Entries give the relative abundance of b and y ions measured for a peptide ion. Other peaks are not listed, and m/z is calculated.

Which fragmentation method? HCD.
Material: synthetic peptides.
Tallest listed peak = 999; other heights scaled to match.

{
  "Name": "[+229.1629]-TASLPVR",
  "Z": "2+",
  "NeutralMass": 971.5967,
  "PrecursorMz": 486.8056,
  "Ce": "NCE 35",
  "peak_list": [[175.1190, 999, "y1"], [331.2179, 100, "b1"], [371.2401, 70, "y3"], [402.2550, 110, "b2"], [484.3242, 40, "y4"], [489.2870, 330, "b3"], [571.3562, 70, "y5"], [602.3711, 779, "b4"], [642.3933, 160, "y6"], [699.4238, 80, "b5"], [798.4922, 160, "b6"]]
}

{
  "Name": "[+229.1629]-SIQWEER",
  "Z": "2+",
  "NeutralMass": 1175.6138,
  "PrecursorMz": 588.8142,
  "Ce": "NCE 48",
  "peak_list": [[175.1190, 999, "y1"], [304.1616, 549, "y2"], [317.2022, 739, "b1"], [430.2863, 539, "b2"], [433.2041, 70, "y3"], [558.3448, 749, "b3"], [619.2834, 90, "y4"], [744.4242, 100, "b4"], [747.3420, 40, "y5"], [873.4668, 30, "b5"]]
}

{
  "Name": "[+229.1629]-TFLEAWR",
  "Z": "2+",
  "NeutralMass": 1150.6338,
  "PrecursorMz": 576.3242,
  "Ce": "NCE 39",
  "peak_list": [[175.1190, 939, "y1"], [331.2179, 320, "b1"], [361.1983, 110, "y2"], [432.2354, 430, "y3"], [478.2863, 539, "b2"], [561.2780, 90, "y4"], [591.3704, 470, "b3"], [674.3621, 110, "y5"], [720.4130, 999, "b4"], [791.4501, 460, "b5"], [821.4304, 190, "y6"]]
}

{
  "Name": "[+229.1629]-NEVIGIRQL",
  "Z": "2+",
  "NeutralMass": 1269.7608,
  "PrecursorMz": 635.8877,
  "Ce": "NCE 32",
  "peak_list": [[132.1019, 20, "y1"], [260.1605, 120, "y2"], [344.2131, 210, "b1"], [416.2616, 90, "y3"], [473.2557, 470, "b2"], [506.3111, 999, "b7^2+"], [529.3456, 30, "y4"], [570.3403, 340, "b8^2+"], [572.3242, 450, "b3"], [586.3671, 240, "y5"], [685.4082, 480, "b4"], [699.4512, 210, "y6"], [742.4297, 400, "b5"], [798.5196, 260, "y7"], [855.5137, 280, "b6"], [927.5622, 140, "y8"]]
}

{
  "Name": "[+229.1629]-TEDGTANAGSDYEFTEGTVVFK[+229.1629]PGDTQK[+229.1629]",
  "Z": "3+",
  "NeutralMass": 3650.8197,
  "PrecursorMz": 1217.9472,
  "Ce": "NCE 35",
  "peak_list": [[331.2179, 70, "b1"], [376.2757, 230, "y1"], [460.2605, 110, "b2"], [504.3343, 60, "y2"], [575.2874, 450, "b3"], [605.3820, 360, "y3"], [616.3741, 100, "y7^2+"], [632.3089, 50, "b4"], [689.9084, 90, "y8^2+"], [720.4089, 50, "y4"], [733.3566, 130, "b5"], [739.4426, 80, "y9^2+"], [777.4304, 60, "y5"], [788.9768, 50, "y10^2+"], [804.3937, 180, "b6"], [868.0114, 50, "y12^2+"], [874.4832, 999, "y6"], [918.4366, 230, "b7"], [989.4737, 160, "b8"], [1046.4952, 80, "b9"], [1056.5907, 30, "y15^2+"], [1133.5272, 90, "b10"], [1202.6437, 30, "y17^2+"], [1248.5542, 280, "b11"], [1367.7024, 30, "y21^2+"], [1378.8094, 150, "y8"], [1389.6792, 30, "b22^2+"], [1411.6174, 70, "b12"], [1477.8779, 120, "y9"], [1540.6600, 110, "b13"], [1576.9463, 40, "y10"], [1687.7285, 30, "b14"], [1735.0154, 30, "y12"]]
}

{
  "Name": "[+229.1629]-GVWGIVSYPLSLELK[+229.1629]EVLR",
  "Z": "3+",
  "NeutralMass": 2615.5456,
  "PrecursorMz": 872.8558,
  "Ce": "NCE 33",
  "peak_list": [[175.1190, 420, "y1"], [287.1917, 220, "b1"], [288.2030, 70, "y2"], [386.2601, 539, "b2"], [387.2714, 230, "y3"], [437.2896, 40, "y5^2+"], [493.8316, 250, "y6^2+"], [516.3140, 80, "y4"], [558.3529, 60, "y7^2+"], [572.3394, 290, "b3"], [614.8950, 60, "y8^2+"], [629.3608, 649, "b4"], [658.4109, 140, "y9^2+"], [714.9530, 10, "y10^2+"], [742.4449, 909, "b5"], [763.4794, 999, "y11^2+"], [841.5134, 500, "b6"], [845.0110, 280, "y12^2+"], [888.5270, 310, "y13^2+"], [928.5453, 609, "b7"], [938.0613, 330, "y14^2+"], [986.6560, 160, "y6"], [994.6033, 100, "y15^2+"], [1023.1140, 290, "y16^2+"], [1051.1267, 80, "b15^2+"], [1091.6086, 370, "b8"], [1115.6986, 390, "y7"], [1116.1537, 529, "y17^2+"], [1165.1823, 120, "b17^2+"], [1165.6879, 200, "y18^2+"], [1221.7242, 270, "b18^2+"], [1228.7826, 160, "y8"], [1301.7455, 50, "b10"], [1315.8147, 310, "y9"], [1388.7776, 30, "b11"], [1428.8987, 130, "y10"], [1525.9515, 839, "y11"], [1630.9042, 40, "b13"], [1689.0148, 80, "y12"], [1776.0469, 140, "y13"], [1875.1152, 60, "y14"]]
}

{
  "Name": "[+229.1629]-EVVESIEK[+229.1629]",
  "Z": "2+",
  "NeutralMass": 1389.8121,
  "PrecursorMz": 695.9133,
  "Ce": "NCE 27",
  "peak_list": [[359.2128, 829, "b1"], [376.2757, 789, "y1"], [458.2812, 969, "b2"], [505.3183, 470, "y2"], [557.3496, 749, "b3"], [618.4024, 140, "y3"], [686.3922, 999, "b4"], [705.4344, 709, "y4"], [773.4243, 300, "b5"], [834.4770, 759, "y5"], [886.5083, 260, "b6"], [933.5454, 639, "y6"], [1015.5509, 470, "b7"], [1032.6139, 460, "y7"]]
}

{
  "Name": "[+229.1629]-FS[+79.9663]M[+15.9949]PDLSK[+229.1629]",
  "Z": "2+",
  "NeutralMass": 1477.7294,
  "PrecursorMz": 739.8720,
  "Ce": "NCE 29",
  "peak_list": [[376.2757, 360, "y1"], [377.2386, 500, "b1"], [463.3078, 250, "y2"], [544.2370, 340, "b2"], [576.3918, 929, "y3"], [788.4716, 999, "y5"], [903.3521, 140, "b5"], [935.5070, 290, "y6"], [1016.4362, 30, "b6"], [1102.5052, 30, "y7"]]
}

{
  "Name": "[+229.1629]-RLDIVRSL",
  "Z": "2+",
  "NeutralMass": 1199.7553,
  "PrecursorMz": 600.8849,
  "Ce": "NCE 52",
  "peak_list": [[132.1019, 297, "y1"], [219.1339, 189, "y2"], [364.2368, 108, "b4^2+"], [375.2350, 135, "y3"], [386.2713, 378, "b1"], [413.7710, 81, "b5^2+"], [474.3035, 594, "y4"], [499.3554, 135, "b2"], [587.3875, 459, "y5"], [614.3823, 999, "b3"], [702.4145, 189, "y6"], [727.4664, 162, "b4"], [815.4985, 81, "y7"], [826.5348, 108, "b5"]]
}